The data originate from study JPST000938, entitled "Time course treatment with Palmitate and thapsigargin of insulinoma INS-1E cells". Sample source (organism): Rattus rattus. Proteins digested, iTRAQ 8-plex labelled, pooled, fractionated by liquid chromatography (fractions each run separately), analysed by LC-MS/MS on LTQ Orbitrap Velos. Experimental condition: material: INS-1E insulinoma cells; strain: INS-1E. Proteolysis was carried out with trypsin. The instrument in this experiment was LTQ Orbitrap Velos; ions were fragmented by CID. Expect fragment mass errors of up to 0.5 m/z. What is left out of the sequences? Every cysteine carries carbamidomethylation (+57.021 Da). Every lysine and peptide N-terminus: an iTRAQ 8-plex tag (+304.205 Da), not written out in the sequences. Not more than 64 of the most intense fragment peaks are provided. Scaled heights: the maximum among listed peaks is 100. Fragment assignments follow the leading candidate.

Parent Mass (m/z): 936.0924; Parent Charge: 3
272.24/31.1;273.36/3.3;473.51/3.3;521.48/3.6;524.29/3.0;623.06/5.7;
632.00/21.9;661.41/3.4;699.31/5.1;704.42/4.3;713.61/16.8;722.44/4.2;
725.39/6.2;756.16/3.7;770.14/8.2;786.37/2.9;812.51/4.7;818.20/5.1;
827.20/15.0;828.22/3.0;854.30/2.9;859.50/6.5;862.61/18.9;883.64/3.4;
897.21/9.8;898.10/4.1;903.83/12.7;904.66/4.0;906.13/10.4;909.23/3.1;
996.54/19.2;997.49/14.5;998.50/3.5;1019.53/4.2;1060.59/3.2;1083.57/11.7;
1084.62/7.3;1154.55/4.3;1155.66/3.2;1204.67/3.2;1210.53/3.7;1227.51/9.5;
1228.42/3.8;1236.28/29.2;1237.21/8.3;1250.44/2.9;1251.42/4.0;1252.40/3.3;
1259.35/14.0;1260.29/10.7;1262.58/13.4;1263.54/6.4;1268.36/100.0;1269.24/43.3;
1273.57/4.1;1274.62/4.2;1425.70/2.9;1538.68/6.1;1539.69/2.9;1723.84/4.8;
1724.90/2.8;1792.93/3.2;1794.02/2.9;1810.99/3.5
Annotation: 272.24 = y2, 524.29 = y4, 786.37 = y6, 996.54 = y8, 1083.57 = y9, 1154.55 = y10, 521.48 = b2, 722.44 = b4, 859.50 = b5, 1060.59 = b7, 1262.58 = b9, 632.00 = b9++, 1425.70 = b10, 713.61 = b10++, 1538.68 = b11, 770.14 = b11++, 827.20 = b12++, 1723.84 = b13, 862.61 = b13++, 1810.99 = b14, 906.13 = b14++, 1210.53 = b19++, 1268.36 = b20++, 704.42 = b4-H2O, 1792.93 = b14-H2O, 897.21 = b14-H2O++, 1259.35 = b20-H2O++, 997.49 = y8 M+1, 1155.66 = y10 M+1, 1263.54 = b9 M+1, 1539.69 = b11 M+1, 1724.90 = b13 M+1, 1794.02 = b14-H2O M+1
Candidate: SENSHSNSDYINASPIM(ox)DHDPR - 99%
Modified residues: oxidation on M17 | Theoretical neutral mass: 2805.2567 Da | Explained intensity: 64% | Bond coverage: 14 of 21 | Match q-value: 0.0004 | Protein match: Receptor-type tyrosine-protein phosphatase N2 (Ptprn2, Q63475) | Location: 780-801